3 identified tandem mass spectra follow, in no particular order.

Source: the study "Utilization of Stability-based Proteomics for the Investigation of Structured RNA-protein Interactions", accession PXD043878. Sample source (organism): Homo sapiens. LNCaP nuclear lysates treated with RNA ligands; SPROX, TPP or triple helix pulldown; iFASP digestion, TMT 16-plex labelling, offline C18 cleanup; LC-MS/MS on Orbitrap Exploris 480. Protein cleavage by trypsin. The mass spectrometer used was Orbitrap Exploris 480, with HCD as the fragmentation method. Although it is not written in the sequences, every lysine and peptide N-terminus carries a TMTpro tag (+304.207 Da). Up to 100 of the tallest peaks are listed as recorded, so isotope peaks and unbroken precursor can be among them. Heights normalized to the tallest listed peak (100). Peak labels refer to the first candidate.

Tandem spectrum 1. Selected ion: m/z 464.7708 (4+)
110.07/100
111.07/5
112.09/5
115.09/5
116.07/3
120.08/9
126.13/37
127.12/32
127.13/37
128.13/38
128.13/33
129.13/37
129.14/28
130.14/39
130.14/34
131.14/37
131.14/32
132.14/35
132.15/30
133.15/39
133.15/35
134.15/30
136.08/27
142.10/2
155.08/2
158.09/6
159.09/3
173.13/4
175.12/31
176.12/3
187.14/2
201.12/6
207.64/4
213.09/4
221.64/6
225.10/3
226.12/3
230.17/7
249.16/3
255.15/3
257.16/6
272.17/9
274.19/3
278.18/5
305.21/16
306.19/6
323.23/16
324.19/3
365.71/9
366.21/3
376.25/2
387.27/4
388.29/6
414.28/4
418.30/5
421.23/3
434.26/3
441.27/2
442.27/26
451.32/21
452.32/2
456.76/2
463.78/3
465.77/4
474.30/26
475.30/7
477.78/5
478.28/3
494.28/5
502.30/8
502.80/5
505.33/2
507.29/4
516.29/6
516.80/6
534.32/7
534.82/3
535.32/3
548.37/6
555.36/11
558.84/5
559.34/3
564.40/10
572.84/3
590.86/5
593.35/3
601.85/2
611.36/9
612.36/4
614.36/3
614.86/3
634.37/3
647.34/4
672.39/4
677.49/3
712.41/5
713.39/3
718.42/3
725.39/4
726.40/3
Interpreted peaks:
| m/z | ion |
|---|---|
| 110.07 | imm(H) |
| 111.07 | imm(H) isotope |
| 112.09 | imm(R-NH3) |
| 126.13 | reporter ion |
| 127.12 | reporter ion |
| 127.13 | reporter ion |
| 128.13 | reporter ion |
| 128.13 | reporter ion |
| 129.13 | reporter ion |
| 129.14 | reporter ion |
| 130.14 | reporter ion |
| 130.14 | reporter ion |
| 131.14 | reporter ion |
| 131.14 | reporter ion |
| 132.14 | reporter ion |
| 132.15 | reporter ion |
| 133.15 | reporter ion |
| 133.15 | reporter ion |
| 134.15 | reporter ion |
| 158.09 | y1-NH3 |
| 175.12 | y1 |
| 176.12 | y1 isotope |
| 257.16 | y2-NH3 |
| 274.19 | y2 |
| 305.21 | cleaved tag |
| 306.19 | y5++ |
| 365.71 | b4++ |
| 366.21 | b4++ isotope |
| 387.27 | y3 |
| 456.76 | b6-H2O++ |
| 474.30 | y4 |
| 475.30 | y4 isotope |
| 507.29 | y9++ |
| 516.29 | b7++ |
| 516.80 | b7++ isotope |
| 572.84 | b8++ |
| 593.35 | y5-H2O |
| 611.36 | y5 |
| 612.36 | y5 isotope |
| 614.36 | b9-H2O++ |
| 614.86 | b9-H2O++ isotope |
| 712.41 | y6 |
| 713.39 | b4-NH3 |
Proposed sequence: GRPDLSTLTHSIVR, very strong
Protein match: HIRA-interacting protein 3 (HIRIP3, Q9BW71)
Protein's organism: Homo sapiens
Residues whose order the peaks leave open: G1-D4, S6-T7

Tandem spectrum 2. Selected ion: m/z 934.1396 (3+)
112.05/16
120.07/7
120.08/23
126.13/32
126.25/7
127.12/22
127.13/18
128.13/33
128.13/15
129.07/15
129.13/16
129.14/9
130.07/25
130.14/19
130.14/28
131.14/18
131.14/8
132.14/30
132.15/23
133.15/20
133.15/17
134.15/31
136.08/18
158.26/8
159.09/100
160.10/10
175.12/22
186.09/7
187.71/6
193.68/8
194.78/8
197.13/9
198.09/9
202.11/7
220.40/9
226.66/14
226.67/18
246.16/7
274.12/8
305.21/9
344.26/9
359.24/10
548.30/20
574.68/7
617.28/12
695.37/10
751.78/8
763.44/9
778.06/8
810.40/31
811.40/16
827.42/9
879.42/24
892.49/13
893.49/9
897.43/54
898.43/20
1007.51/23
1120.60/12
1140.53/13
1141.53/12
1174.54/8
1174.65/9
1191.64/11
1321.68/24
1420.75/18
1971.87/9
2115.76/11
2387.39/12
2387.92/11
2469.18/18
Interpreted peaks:
| m/z | ion |
|---|---|
| 120.08 | imm(F) |
| 126.13 | reporter ion |
| 127.12 | reporter ion |
| 127.13 | reporter ion |
| 128.13 | reporter ion |
| 128.13 | reporter ion |
| 129.13 | reporter ion |
| 129.14 | reporter ion |
| 130.14 | reporter ion |
| 130.14 | reporter ion |
| 131.14 | reporter ion |
| 131.14 | reporter ion |
| 132.14 | reporter ion |
| 132.15 | reporter ion |
| 133.15 | reporter ion |
| 133.15 | reporter ion |
| 134.15 | reporter ion |
| 136.08 | imm(Y) |
| 159.09 | imm(W) |
| 160.10 | imm(W) isotope |
| 175.12 | y1 |
| 186.09 | internal GQ |
| 246.16 | y2 |
| 274.12 | internal SW |
| 305.21 | cleaved tag |
| 359.24 | y3 |
| 548.30 | b3 |
| 695.37 | b4 |
| 763.44 | y6 |
| 810.40 | b5 |
| 811.40 | b5 isotope |
| 879.42 | b6-H2O |
| 892.49 | y7 |
| 893.49 | y7 isotope |
| 897.43 | b6 |
| 898.43 | b6 isotope |
| 1007.51 | y8 |
| 1120.60 | y9 |
| 1140.53 | b8 |
| 1141.53 | b8 isotope |
| 1191.64 | y10 |
Proposed sequence: GADFDSWGQLVEAIDEYQILAR, very strong
Protein match: Axin interactor, dorsalization-associated protein (AIDA, Q96BJ3)
Protein's organism: Homo sapiens
Residues whose order the peaks leave open: G1-D3, W7-G8, Q9-E12, Y17-I19

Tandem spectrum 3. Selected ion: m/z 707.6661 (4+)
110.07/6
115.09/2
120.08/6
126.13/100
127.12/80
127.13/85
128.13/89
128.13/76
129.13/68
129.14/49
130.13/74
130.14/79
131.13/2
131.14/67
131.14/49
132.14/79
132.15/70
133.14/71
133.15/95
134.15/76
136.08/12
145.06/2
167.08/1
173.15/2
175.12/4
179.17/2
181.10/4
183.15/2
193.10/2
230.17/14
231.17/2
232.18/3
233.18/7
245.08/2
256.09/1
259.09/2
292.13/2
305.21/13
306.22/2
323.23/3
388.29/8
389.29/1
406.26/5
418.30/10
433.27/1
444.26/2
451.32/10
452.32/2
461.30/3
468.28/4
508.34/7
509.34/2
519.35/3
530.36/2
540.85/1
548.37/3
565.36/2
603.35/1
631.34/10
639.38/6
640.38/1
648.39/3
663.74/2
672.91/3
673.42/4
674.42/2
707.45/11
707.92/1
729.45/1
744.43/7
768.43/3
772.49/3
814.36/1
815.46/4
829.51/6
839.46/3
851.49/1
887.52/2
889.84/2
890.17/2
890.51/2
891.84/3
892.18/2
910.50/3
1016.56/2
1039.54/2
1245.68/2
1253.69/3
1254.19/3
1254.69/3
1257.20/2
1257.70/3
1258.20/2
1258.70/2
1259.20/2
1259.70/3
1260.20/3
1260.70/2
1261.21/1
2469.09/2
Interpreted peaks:
| m/z | ion |
|---|---|
| 120.08 | imm(F) |
| 126.13 | reporter ion |
| 127.12 | reporter ion |
| 127.13 | reporter ion |
| 128.13 | reporter ion |
| 128.13 | reporter ion |
| 129.13 | reporter ion |
| 129.14 | reporter ion |
| 130.13 | reporter ion |
| 130.14 | reporter ion |
| 131.13 | reporter ion |
| 131.14 | reporter ion |
| 131.14 | reporter ion |
| 132.14 | reporter ion |
| 132.15 | reporter ion |
| 133.14 | reporter ion |
| 133.15 | reporter ion |
| 134.15 | reporter ion |
| 305.21 | cleaved tag |
| 306.22 | cleaved tag isotope |
| 406.26 | b1 |
| 451.32 | y1 |
| 452.32 | y1 isotope |
| 508.34 | y2 |
| 509.34 | y2 isotope |
| 519.35 | b2 |
| 540.85 | b4++ |
| 639.38 | y3 |
| 640.38 | y3 isotope |
| 648.39 | b3 |
| 663.74 | b9+++ |
| 768.43 | y4 |
| 839.46 | y5 |
| 910.50 | y6 |
| 1039.54 | y7 |
Proposed sequence: TIEKFEKEAAEMGK, very strong
Residues whose order the peaks leave open: F5-K7